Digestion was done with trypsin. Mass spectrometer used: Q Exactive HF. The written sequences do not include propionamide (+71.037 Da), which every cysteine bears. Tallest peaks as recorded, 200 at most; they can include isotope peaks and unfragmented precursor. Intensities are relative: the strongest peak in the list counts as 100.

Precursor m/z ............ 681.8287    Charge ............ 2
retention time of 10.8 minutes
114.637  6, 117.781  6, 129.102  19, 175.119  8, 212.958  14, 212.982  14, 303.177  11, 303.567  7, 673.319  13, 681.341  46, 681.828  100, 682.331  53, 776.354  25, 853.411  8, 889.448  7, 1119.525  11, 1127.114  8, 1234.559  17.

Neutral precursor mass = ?
M = (m/z − 1.00728) × 2 = 1361.643 Da.

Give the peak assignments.
175.119 = y1, 303.177 = y2, 776.354 = y6, 889.448 = y7, 1119.525 = y9, 1234.559 = y10, 673.319 = precursor-NH3++, 681.828 = precursor++, 682.331 = precursor++ 13C

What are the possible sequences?
KDETISQEEQR, very high, 99%

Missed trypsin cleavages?
Missed after K1; count 1.

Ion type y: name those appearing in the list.
y1, y2, y6, y7, y9 and y10.